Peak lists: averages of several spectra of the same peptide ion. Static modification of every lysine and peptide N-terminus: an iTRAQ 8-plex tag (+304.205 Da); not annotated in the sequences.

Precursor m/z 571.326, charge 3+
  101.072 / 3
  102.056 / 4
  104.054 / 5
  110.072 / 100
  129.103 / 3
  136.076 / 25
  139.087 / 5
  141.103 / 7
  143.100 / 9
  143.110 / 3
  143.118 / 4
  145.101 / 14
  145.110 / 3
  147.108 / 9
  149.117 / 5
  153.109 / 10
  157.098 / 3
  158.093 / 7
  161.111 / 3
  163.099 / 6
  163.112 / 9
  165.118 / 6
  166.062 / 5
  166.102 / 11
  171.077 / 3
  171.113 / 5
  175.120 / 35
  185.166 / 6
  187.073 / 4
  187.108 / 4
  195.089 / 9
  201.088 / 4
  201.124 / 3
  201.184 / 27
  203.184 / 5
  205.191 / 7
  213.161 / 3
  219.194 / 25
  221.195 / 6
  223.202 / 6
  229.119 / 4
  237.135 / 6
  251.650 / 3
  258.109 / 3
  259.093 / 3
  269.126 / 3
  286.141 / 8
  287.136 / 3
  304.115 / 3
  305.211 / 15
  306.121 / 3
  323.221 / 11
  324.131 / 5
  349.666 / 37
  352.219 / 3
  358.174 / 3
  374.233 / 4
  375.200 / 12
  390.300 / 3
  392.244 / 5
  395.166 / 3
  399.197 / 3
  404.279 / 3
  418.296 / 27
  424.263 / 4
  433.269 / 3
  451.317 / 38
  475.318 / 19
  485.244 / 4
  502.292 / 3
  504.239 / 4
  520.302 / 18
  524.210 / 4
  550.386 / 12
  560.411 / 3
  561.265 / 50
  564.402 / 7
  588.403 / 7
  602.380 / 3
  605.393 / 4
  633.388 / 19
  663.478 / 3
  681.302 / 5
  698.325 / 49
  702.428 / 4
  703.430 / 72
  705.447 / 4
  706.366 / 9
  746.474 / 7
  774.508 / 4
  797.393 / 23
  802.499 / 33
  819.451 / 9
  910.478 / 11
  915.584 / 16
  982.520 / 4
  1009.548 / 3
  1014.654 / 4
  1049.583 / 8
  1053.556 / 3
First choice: LGLDVLVHGEAER
Certainty: confident, 99%
PTMs: only the fixed ones | Formula: C68[13C]7H126N21[15N]O23 | Monoisotopic mass: 1710.9571 Da | Explained intensity: 59% | Organism: Escherichia coli | Order not fixed by the main ion series: A11-E12
Labelled peaks:
mz,ion
110.072,immonium H
703.430,b4
561.265,y5
698.325,y6
349.666,y6++
175.120,y1
802.499,b5
418.296,b1
797.393,y7
475.318,b2
915.584,b6
305.211,intact tag
375.200,y3
910.478,y8
195.089,internal HG
286.141,internal GLD
588.403,b3
158.093,y1-NH3
237.135,internal VH
185.166,internal VL-CO
681.302,y6-NH3
171.113,internal GL
324.131,internal HGE
229.119,internal LD
504.239,y4
102.056,immonium E
143.118,internal GL-CO
1014.654,b7
774.508,a5
201.088,internal EA
187.073,internal GE
399.197,y7++
213.161,internal VL
306.121,internal HGE-H2O
287.136,y2-NH3
258.109,internal GEA
390.300,a1
395.166,internal HGEA
1009.548,y9
201.124,internal LD-CO
358.174,y3-NH3
560.411,a3

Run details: Source organism: Escherichia coli. Fragmentation by HCD.